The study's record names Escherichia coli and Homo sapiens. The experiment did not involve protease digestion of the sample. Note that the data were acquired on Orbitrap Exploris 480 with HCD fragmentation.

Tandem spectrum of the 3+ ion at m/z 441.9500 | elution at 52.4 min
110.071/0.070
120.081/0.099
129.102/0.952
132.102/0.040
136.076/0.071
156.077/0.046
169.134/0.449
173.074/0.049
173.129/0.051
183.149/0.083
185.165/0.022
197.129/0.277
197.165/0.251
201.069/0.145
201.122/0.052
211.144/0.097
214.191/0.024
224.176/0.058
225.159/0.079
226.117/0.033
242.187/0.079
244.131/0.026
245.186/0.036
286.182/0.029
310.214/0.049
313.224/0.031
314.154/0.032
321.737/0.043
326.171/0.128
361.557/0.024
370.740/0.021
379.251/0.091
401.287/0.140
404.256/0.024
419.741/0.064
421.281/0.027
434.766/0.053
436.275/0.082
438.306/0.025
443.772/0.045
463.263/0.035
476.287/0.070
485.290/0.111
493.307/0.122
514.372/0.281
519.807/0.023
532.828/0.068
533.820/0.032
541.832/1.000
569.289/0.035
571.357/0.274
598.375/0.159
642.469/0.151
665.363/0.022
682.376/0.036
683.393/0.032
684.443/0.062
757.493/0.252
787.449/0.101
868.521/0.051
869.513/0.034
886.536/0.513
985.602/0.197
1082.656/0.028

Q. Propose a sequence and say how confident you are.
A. KLPVEDKIRII
Confidence in the match: confident, 99%
Other possibilities: nothing close

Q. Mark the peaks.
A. 541.832 is y9(2+), 886.536 is y7, 169.134 is int PV-CO, 514.372 is y4, 197.129 is int PV, 757.493 is y6, 985.602 is y8, 598.375 is y10(2+), 642.469 is y5, 401.287 is y3, 326.171 is int PVE, 493.307 is y8(2+), 211.144 is b4-NH3(2+), 379.251 is y6(2+), 436.275 is precursor-NH3(3+), 242.187 is b2, 225.159 is b2-NH3, 532.828 is y9-H2O(2+), 224.176 is b2-H2O, 434.766 is y7-H2O(2+), 868.521 is y7-H2O, 310.214 is int LPV, 443.772 is y7(2+), 321.737 is y5(2+), 132.102 is y1, 245.186 is y2, 682.376 is b6, 569.289 is int PVEDK, 869.513 is y7-NH3, 313.224 is y5-NH3(2+), 1082.656 is y9, 421.281 is b4-NH3, 244.131 is int DK, 438.306 is b4, 361.557 is y9(3+), 214.191 is a2, 370.740 is y6-NH3(2+)
Another precursor seems to contribute: PCLPVLSR (2+, m/z 442.75): 201.069 is b2, 314.154 is b3, 571.357 is y5, 684.443 is y6, 787.449 is y7